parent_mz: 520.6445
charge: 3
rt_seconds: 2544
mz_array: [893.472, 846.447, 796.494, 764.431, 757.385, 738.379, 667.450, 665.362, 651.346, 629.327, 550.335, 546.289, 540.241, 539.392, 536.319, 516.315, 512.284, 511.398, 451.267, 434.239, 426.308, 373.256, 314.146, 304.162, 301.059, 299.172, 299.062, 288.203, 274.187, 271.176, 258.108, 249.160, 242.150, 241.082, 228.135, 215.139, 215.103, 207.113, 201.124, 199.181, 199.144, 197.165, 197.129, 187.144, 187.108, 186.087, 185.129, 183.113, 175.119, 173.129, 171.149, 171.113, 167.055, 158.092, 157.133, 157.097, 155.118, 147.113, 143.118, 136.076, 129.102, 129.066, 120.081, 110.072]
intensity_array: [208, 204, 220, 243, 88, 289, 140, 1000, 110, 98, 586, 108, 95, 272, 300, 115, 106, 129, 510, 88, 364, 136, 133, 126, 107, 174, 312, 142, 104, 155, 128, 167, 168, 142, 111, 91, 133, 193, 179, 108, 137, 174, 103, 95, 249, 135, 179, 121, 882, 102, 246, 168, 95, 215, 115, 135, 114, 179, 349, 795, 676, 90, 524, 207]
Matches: {"KIALLQEVDVYIR": 0.99}
Formula: C72H122N18O20
Explained intensity: 49%
Bond coverage: 9 of 12
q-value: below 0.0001
Protein's organism: Aliivibrio salmonicida
Fragment assignments: 136.076 -> imm Y; 157.133 -> internal IA-CO; 158.092 -> y(1)-NH3; 175.119 -> y(1); 185.129 -> internal IA; 187.108 -> internal VD-CO; 215.103 -> internal VD; 242.150 -> internal LQ; 258.108 -> internal QE; 271.176 -> y(2)-NH3; 288.203 -> y(2); 426.308 -> b(4); 434.239 -> y(3)-NH3; 451.267 -> y(3); 511.398 -> a(5); 539.392 -> b(5); 550.335 -> y(4); 665.362 -> y(5); 667.450 -> b(6); 764.431 -> y(6); 796.494 -> b(7); 893.472 -> y(7)
Apparently also in the isolation window: NALYEEVSDYVVR, charge 3, m/z 519.59; its peaks: 186.087 -> b(2); 274.187 -> y(2); 299.172 -> b(3); 373.256 -> y(3); 536.319 -> y(4); 651.346 -> y(5); 738.379 -> y(6)

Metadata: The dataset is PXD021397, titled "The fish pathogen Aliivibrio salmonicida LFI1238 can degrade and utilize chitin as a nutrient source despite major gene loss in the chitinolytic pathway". The analysed material came from Aliivibrio salmonicida LFI1238. Sample details: strain: LFI1238; medium: minimal medium with 1% beta-chitin as sole carbon source; time: mid-exponential phase. The proteins had been digested by trypsin. Precursors were fragmented using HCD; instrument: Q Exactive.